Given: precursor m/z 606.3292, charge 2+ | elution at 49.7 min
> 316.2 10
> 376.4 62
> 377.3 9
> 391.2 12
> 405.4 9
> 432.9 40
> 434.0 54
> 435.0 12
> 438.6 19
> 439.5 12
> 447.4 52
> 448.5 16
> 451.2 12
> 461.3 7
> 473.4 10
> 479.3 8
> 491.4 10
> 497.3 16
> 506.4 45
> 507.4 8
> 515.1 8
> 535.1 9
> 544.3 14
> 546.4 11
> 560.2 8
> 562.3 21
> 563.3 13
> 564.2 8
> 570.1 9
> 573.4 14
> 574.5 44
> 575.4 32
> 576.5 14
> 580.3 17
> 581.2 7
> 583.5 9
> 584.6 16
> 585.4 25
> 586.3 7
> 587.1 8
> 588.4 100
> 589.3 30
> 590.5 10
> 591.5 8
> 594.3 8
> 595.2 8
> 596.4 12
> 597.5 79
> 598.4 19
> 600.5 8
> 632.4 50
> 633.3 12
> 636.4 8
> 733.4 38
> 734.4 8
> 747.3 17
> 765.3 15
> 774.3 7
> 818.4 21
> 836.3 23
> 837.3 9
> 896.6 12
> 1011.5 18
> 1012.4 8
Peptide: TVDYTGQAK(+229.16) - 99%
PTMs: a TMT 6/10/11-plex tag on K9 | Chemical formula: C50[13C]4H87N12[15N]O18 | Calculated monoisotopic mass: 1210.6397 Da | Precursor error: +3.5 ppm | Matched intensity: 49% | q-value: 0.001 | Protein: Syntaxin-11 (STX11, O75558) | Position in protein: 252-260 | Organism: Homo sapiens | Residues whose order the peaks leave open: T1-V2
Peaks accounted for: 376.4 = y1+, 447.4 = y2+, 575.4 = y3+, 632.4 = y4+, 733.4 = y5+, 896.6 = y6+, 1011.5 = y7+, 506.4 = y7++, 316.2 = b3+, 479.3 = b4+, 580.3 = b5+, 765.3 = b7+, 836.3 = b8+, 461.3 = b4-H2O+, 562.3 = b5-H2O+, 747.3 = b7-H2O+, 818.4 = b8-H2O+, 597.5 = parent-H2O++, 377.3 = y1+ isotope, 448.5 = y2+ isotope, 576.5 = y3+ isotope, 581.2 = b5+ isotope, 633.3 = y4+ isotope, 734.4 = y5+ isotope, 837.3 = b8+ isotope, 1012.4 = y7+ isotope

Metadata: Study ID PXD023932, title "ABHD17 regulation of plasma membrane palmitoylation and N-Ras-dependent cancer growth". Derived from Homo sapiens. Conditions of this sample: strain: OCI-AML3; material: cells. The peptides come from proteins digested with trypsin. The fragmentation method was CID. Fragment tolerance: 0.5 m/z.